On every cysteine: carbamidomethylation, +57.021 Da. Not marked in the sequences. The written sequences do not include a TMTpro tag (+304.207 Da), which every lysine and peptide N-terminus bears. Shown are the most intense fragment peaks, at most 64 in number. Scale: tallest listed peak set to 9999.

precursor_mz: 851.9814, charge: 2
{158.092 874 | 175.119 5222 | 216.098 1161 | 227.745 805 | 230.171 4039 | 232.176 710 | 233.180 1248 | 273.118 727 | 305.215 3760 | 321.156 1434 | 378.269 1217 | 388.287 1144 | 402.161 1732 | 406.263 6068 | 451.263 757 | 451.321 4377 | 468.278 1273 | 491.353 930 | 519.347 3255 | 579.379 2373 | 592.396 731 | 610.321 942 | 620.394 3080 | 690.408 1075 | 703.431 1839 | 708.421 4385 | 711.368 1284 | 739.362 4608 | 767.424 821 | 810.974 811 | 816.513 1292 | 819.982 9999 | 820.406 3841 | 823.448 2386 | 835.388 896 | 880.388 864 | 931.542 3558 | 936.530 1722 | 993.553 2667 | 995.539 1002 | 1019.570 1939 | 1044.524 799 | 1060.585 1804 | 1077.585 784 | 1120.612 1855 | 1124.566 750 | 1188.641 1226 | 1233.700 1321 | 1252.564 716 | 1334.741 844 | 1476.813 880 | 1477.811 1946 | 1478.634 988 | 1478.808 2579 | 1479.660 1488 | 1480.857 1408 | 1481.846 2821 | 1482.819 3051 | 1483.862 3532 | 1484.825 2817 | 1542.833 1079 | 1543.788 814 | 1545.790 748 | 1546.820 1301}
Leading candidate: TITM[Oxidation]LDEQK (confidence 99%)
Modifications: oxidation on M4 | Molecular formula: C61[13C]14H129N13[15N]4O24S | Monoisotopic mass: 1701.9468 Da | Intensity explained: 48% | Bonds covered: 8 of 8 | Source protein: Synaptosomal-associated protein 23 (SNAP23, O00161) | Residues the ladder does not order: none
Fragment ions: 451.321 = y1 +K; 579.379 = y2 +Q; 708.421 = y3 +E; 823.448 = y4 +D; 936.530 = y5 +L; 406.263 = b1 +T; 519.347 = b2 +I; 620.394 = b3 +T; 767.424 = b4 +M[Oxidation]; 995.539 = b6 +LD; 690.408 = y3-H2O; 1019.570 = y6-CH4SO; 1120.612 = y7-CH4SO; 1233.700 = y8-CH4SO; 703.431 = b4-CH4SO; 816.513 = b5-CH4SO; 931.542 = b6-CH4SO; 1060.585 = b7-CH4SO; 1188.641 = b8-CH4SO; 378.269 = a1; 491.353 = a2; 592.396 = a3; 819.982 = precursor-CH4SO 2+; 305.215 = cleaved tag

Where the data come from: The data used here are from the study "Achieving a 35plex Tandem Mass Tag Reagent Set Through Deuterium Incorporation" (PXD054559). The analysed material came from Homo sapiens. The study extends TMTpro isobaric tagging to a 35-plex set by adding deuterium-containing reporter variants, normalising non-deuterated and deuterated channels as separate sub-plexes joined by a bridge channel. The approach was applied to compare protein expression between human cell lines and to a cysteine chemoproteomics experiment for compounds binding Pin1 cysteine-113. Recorded for this sample: material: cells. Peptides were generated by digestion with trypsin. Tandem mass spectra were obtained by HCD.